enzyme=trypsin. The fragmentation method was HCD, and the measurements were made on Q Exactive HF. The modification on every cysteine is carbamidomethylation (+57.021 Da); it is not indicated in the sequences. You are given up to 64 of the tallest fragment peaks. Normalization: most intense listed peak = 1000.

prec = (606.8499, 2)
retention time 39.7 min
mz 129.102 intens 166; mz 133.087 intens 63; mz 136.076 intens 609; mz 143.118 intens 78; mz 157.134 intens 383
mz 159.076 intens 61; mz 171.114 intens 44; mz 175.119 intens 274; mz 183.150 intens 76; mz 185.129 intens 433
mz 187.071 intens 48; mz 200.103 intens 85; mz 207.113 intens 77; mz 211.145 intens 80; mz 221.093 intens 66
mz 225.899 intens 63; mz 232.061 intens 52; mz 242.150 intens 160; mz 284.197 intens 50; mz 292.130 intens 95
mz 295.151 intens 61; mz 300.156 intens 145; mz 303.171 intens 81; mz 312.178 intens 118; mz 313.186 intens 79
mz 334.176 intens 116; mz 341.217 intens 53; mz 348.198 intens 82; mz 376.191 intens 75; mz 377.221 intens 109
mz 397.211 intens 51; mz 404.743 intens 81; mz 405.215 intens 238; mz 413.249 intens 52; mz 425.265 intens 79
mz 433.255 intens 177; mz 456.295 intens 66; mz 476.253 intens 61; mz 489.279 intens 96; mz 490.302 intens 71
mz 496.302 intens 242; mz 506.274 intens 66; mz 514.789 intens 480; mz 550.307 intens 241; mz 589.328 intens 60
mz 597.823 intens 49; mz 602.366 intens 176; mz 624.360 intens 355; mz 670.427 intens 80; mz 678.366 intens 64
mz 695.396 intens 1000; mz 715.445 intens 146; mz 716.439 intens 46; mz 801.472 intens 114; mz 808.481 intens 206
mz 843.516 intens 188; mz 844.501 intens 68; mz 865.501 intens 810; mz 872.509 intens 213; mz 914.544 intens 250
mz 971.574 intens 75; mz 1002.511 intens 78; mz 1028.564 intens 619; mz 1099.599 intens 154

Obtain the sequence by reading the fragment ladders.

The precursor's neutral mass is 1211.685 Da, given m/z 606.8499 and charge 2+.

The y ladder begins at 19.018 (water plus a proton) and is read from the C-terminus:
y1 175.119: +156.101 = R
y2 312.178: +137.059 = H
y3 425.265: +113.087 = L/I
y4 496.302: +71.037 = A
y5 624.360: +128.058 = Q
y6 695.396: +71.036 = A
y7 808.481: +113.085 = L/I
y8 865.501: +57.020 = G
y9 1028.564: +163.063 = Y
y10 1099.599: +71.035 = A
Last y ion to MH+: 113.09 = L/I

b ions: N-terminus first, starting mass one proton (1.007):
b2 185.129: +184.122 = a gap that could be A + L/I
b3 348.198: +163.069 = Y
b4 405.215: +57.017 = G
b6 589.328: +184.113 = a gap that could be A + L/I

For the matched peptide, IAYGIAQALHR, the calculated mass is 1211.677 Da. The mass differences alone cannot distinguish L from I.

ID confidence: confident, 99%
Assigned peaks: 695.396 is y6 | 865.501 is y8 | 1028.564 is y9 | 136.076 is Imm-Y | 514.789 is y9 2+ | 185.129 is b2 | 157.134 is a2 | 624.360 is y5 | 175.119 is y1 | 496.302 is y4 | 550.307 is y10 2+ | 405.215 is b4 | 808.481 is y7 | 433.255 is y8 2+ | 242.150 is int(GIA) | 1099.599 is y10 | 312.178 is y2 | 334.176 is int(YGI) | 377.221 is a4 | 292.130 is int(AYG) | 200.103 is int(AQ) | 348.198 is b3 | 404.743 is y7 2+ | 313.186 is int(IAQ) | 425.265 is y3 | 143.118 is int(GI-CO) | 506.274 is y9-NH3 2+ | 221.093 is int(YG) | 678.366 is y6-NH3 | 295.151 is y2-NH3 | 589.328 is b6 | 171.114 is int(GI)